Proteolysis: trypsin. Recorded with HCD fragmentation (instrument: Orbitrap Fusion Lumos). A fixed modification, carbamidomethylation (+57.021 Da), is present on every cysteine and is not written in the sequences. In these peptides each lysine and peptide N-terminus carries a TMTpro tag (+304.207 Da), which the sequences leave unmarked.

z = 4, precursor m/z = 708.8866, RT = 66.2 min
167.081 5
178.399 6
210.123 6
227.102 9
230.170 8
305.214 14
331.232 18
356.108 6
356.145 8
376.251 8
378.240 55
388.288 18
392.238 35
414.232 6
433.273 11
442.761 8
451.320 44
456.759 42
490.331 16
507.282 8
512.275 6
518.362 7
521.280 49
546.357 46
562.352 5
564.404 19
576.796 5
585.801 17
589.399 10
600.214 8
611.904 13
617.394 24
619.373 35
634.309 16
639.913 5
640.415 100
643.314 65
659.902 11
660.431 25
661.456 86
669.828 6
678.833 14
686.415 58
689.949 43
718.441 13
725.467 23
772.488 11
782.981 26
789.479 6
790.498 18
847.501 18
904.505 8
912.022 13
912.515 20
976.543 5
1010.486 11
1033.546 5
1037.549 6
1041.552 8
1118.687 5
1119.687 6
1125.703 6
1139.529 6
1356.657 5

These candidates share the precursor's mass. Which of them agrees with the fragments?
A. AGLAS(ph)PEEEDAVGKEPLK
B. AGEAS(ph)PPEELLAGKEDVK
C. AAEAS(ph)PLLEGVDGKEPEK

Choice A, AGLAS(ph)PEEEDAVGKEPLK.

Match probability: 99%
Peak identities:
m/z 227.102: internal PE
m/z 305.214: whole tag
m/z 331.232: y3++
m/z 356.145: internal PEE
m/z 376.251: b1
m/z 433.273: b2
m/z 451.320: y1
m/z 490.331: internal GK
m/z 518.362: a3
m/z 546.357: b3
m/z 562.352: internal KE
m/z 564.404: y2
m/z 589.399: a4
m/z 600.214: internal PEEED
m/z 611.904: y5++
m/z 617.394: b4
m/z 619.373: internal GKE
m/z 640.415: y6++
m/z 660.431: internal AVGK
m/z 661.456: y3
m/z 686.415: b5-H3PO4
m/z 689.949: y7++
m/z 718.441: internal VGKE
m/z 725.467: y8++
m/z 772.488: y4-H2O
m/z 782.981: y9++
m/z 790.498: y4
m/z 847.501: y10++
m/z 912.022: y11++
m/z 912.515: b7-H3PO4
m/z 976.543: y12++
m/z 1010.486: b7
m/z 1037.549: b15-H3PO4++
m/z 1041.552: b8-H3PO4
m/z 1139.529: b8
m/z 1356.657: b11-H3PO4